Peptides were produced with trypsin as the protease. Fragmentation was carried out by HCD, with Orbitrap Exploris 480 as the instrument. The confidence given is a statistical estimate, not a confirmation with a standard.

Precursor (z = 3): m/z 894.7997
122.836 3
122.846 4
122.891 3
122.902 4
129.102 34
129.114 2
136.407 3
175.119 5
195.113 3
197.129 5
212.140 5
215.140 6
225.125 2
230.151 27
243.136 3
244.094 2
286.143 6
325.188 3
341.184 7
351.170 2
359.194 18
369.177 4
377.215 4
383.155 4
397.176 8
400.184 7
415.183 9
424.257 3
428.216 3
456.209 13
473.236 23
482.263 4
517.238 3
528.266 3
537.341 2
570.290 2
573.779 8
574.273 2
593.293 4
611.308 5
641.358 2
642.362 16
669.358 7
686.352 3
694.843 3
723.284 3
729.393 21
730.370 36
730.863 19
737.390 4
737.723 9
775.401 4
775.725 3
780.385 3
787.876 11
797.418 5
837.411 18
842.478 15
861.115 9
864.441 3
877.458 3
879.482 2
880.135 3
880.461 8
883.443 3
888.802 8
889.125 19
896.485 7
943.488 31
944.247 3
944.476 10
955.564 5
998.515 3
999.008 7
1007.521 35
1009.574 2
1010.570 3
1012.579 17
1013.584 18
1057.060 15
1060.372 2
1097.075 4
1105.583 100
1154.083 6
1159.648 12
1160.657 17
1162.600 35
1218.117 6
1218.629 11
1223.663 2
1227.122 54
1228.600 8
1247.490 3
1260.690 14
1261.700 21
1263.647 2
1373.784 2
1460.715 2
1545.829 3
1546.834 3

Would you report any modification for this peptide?
No, there is none to report.

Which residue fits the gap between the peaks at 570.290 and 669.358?
Difference 99.068, in line with valine (V) (residue mass 99.068).

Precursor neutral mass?
Result 2681.377 Da; calc: (m/z − 1.00728) × 3.

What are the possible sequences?
1) TKENPVQVLVDALENSGPREETTR (secure, 99%)

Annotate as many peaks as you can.
1105.583 = y20(2+); 1227.122 = y22(2+); 730.370 = y13(2+); 1007.521 = y18(2+); 1162.600 = y21(2+); 943.488 = y17(2+); 230.151 = b2; 473.236 = b4; 889.125 = precursor-NH3(3+); 359.194 = b3; 837.411 = y15(2+); 1057.060 = y19(2+); 456.209 = b4-NH3; 1218.629 = y22-H2O(2+) isotope; 787.876 = y14(2+); 861.115 = y23(3+); 573.779 = y10(2+); 888.802 = precursor-H2O(3+); 896.485 = b8; 999.008 = y18-NH3(2+); 669.358 = b6; 341.184 = b3-H2O; 286.143 = internal-VDA; 1154.083 = y21-NH3(2+); 1218.117 = y22-H2O(2+); 175.119 = y1; 797.418 = b7; 197.129 = internal-PV; 212.140 = b2-H2O; 775.401 = y21(3+); 1097.075 = y20-NH3(2+); 377.215 = y3; 325.188 = internal-PVQ; 428.216 = internal-ALEN; 780.385 = b7-NH3; 424.257 = internal-PVQV; 998.515 = y18-H2O(2+); 694.843 = y12(2+); 1010.570 = b9 isotope; 537.341 = internal-PVQVL; 1009.574 = b9; 1223.663 = b11; 570.290 = b5; 129.114 = imm. R; 244.094 = internal-EN
Likely interfering peptide: EIGDITFGLLSPEQIR/2 at m/z 894.49, with 243.136 = b2; 415.183 = b4; 528.266 = b5; 642.362 = y5; 729.393 = y6; 842.478 = y7; 955.564 = y8; 1012.579 = y9; 1159.648 = y10; 1260.690 = y11; 1373.784 = y12; 1545.829 = y14